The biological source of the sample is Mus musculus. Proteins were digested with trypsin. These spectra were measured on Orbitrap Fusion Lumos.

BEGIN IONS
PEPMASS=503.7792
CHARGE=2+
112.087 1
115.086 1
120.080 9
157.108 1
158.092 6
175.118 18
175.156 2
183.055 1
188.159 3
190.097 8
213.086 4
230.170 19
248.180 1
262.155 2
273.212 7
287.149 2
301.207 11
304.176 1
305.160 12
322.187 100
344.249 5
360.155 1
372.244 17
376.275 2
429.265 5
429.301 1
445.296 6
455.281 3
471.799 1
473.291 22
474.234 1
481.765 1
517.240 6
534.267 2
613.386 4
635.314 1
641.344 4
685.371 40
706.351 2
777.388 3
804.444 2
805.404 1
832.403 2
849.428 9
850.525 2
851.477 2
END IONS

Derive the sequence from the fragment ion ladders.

The neutral mass calculated from the precursor m/z 503.7792 and charge 2+ is 1005.544 Da.

y series, C-terminal end first, starting from the mass of water plus a proton (19.018):
y1 175.118: +156.100 = R
y2 322.187: +147.069 = F
y4 534.267: +212.080 = possibly D + P (order not shown)
y5 635.314: +101.047 = T
y6 706.351: +71.037 = A
From the final y ion to the whole peptide (MH+): 300.20 = A with the terminal +229.16

From a start of one proton (1.007), the b ions read from the N-terminal end:
b1 301.207: +300.200 = A with the terminal +229.16
b2 372.244: +71.037 = A
b3 473.291: +101.047 = T
b5 685.371: +212.080 = possibly D + P (order not shown)
Interval from the last b ion to the full peptide (MH+ less H2O): 303.17 = possibly F + R (order not shown)

These steps get as far as [TMT6plex]-AAT<gap 212.080>FR, leaving the gaps open.

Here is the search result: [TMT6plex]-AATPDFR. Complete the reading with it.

- PD: calculated 212.080, observed 212.080
The whole peptide comes to 1005.545 Da, against 1005.544 measured.

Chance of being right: 98%
What each peak is:
112.087: R-NH3 immonium
120.080: F immonium
157.108: y1-H2O
158.092: y1-NH3
175.118: y1
213.086: int PD
230.170: intact tag
273.212: a1
301.207: b1
304.176: y2-H2O
305.160: y2-NH3
322.187: y2
344.249: a2
360.155: int PDF
372.244: b2
445.296: a3
455.281: b3-H2O
473.291: b3
517.240: y4-NH3
534.267: y4
635.314: y5
685.371: b5
706.351: y6